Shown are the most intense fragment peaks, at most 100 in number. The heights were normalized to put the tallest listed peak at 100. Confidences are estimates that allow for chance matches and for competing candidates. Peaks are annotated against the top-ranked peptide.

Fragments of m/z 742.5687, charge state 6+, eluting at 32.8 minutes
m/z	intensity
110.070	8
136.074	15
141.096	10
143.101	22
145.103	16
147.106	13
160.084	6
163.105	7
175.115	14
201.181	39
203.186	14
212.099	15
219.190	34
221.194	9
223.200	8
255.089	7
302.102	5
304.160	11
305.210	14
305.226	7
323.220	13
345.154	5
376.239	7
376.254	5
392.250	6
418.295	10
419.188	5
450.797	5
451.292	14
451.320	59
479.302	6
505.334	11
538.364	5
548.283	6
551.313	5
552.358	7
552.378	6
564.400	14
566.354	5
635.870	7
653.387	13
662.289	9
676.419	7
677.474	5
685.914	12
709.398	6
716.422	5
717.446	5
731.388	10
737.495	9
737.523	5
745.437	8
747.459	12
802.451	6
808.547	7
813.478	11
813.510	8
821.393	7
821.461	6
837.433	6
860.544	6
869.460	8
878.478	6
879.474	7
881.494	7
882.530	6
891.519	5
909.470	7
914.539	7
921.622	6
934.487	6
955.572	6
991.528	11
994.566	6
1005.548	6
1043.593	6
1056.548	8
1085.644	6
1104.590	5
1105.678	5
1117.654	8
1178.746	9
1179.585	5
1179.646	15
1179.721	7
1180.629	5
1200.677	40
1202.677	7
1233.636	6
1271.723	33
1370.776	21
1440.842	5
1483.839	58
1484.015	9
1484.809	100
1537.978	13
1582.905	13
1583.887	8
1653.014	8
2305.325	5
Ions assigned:
ion	m/z
y1	451.320
y2	564.400
y3	677.474
y7	1105.678
y8	1537.978
y9	1653.014
y10(2+)	891.519
y11(2+)	955.572
y14(2+)	1117.654
y14(3+)	745.437
y15	2305.325
b1	737.523
b2(2+)	450.797
b3(2+)	479.302
b4	1085.644
b5	1200.677
b6	1271.723
b7	1370.776
b8	1484.809
b9	1583.887
b11(2+)	878.478
y10-H2O(2+)	882.530
b11-H2O(2+)	869.460
b12-NH3(2+)	934.487
imm Y	136.074
Call: [iTRAQ8plex]-K[iTRAQ8plex]YGQDAVNVGDEGGFAPNIQEN[Deamidated]K[iTRAQ8plex]EGLELLK[iTRAQ8plex], fairly confident
PTMs: an iTRAQ 8-plex tag on the N-terminus, an iTRAQ 8-plex tag on K1, deamidation on N22, an iTRAQ 8-plex tag on K23 and an iTRAQ 8-plex tag on K30
Elemental formula: C169[13C]28H317N49[15N]4O62
Calculated monoisotopic mass: 4449.4102 Da
Mass error: -9.4 ppm
Bonds covered: 20 of 29
Precursor neutral mass: 4449.369 Da
Order not fixed by the main ion series: G10-D11, E12-F15, P17-I19, E24-E27

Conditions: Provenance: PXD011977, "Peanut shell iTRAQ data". Source species: Arachis hypogaea. Experimental condition: run type: fraction series; material: shell; extract: high-pH reversed-phase peptide fraction; itraq channels: mixed treatment conditions. Digestion: trypsin. The instrument was TripleTOF 5600.